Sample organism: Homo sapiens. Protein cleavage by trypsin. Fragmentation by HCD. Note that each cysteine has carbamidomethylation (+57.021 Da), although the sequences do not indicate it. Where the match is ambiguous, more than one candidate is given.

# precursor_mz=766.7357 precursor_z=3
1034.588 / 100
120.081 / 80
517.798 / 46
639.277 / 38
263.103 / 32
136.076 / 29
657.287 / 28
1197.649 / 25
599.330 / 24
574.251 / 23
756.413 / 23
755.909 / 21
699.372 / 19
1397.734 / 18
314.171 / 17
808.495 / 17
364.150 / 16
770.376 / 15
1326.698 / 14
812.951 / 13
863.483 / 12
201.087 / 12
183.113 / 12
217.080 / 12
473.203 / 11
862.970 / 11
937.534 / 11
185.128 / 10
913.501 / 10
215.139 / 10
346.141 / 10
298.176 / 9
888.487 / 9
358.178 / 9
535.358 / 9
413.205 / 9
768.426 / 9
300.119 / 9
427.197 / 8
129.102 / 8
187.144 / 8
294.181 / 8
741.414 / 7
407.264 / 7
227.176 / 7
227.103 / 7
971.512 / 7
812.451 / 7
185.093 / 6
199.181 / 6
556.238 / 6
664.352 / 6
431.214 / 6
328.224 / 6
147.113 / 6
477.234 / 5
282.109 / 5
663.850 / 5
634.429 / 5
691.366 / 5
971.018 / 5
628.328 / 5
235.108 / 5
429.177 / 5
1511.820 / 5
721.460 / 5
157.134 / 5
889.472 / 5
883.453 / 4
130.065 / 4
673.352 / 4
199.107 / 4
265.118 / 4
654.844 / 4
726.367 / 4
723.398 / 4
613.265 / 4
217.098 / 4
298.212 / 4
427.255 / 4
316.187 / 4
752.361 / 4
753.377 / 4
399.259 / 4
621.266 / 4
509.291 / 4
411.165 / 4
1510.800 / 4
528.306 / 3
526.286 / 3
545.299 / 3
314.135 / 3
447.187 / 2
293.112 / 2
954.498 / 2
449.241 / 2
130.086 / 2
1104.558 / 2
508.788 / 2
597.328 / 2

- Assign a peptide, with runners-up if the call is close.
  1. (-17.03)-QVFDTTLLAEYPESSVKLFK (secure, 99%)

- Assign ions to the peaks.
  y9	1034.588
immonium F	120.081
y9^2+	517.798
int(FD)	263.103
immonium Y	136.076
b6-H2O	657.287
y10	1197.649
y10^2+	599.330
b5	574.251
y13^2+ isotope	756.413
y13^2+	755.909
y12^2+	699.372
y12	1397.734
int(LAE)	314.171
y7	808.495
int(FDT)	364.150
b7-H2O	770.376
y11	1326.698
y14^2+ isotope	812.951
int(AE)	201.087
a2	183.113
int(DT)	217.080
b4	473.203
y15^2+	862.970
y8	937.534
int(LA)	185.128
y16^2+	913.501
int(TL)	215.139
int(FDT-H2O)	346.141
int(TTL-H2O)	298.176
b3	358.178
y4	535.358
y1-H2O	129.102
int(TL-CO)	187.144
y2	294.181
y3	407.264
int(LL)	227.176
int(PE)	227.103
y17^2+ isotope	971.512
y14^2+	812.451
int(LL-CO)	199.181
b5-H2O	556.238
y11^2+ isotope	664.352
int(DTTL)	431.214
int(TLL)	328.224
y1	147.113
int(LAEY)	477.234
y11^2+	663.850
y5	634.429
y17^2+	971.018
int(PESSVK)	628.328
int(FD-CO)	235.108
y6	721.460
int(LA-CO)	157.134
b8-H2O	883.453
int(PE-CO)	199.107
int(EY-CO)	265.118
y11-H2O^2+	654.844
int(LLA)	298.212
int(LLAE)	427.255
int(TTL)	316.187
int(TLLA)	399.259
y13	1510.800
int(PES)	314.135
int(EY)	293.112
b9-H2O	954.498
y1-NH3	130.086
y9-H2O^2+	508.788

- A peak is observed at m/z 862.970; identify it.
  The peak at m/z 862.970 is assigned to y15^2+, which represents the last 15 residues (TLLAEYPESSVKLFK), charge 2+.

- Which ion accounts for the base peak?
  That's y9 at m/z 1034.588, in other words the last 9 residues (PESSVKLFK), charge 1+.

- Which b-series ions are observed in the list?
  b3, b4 and b5.

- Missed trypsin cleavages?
  n = 1; after K17.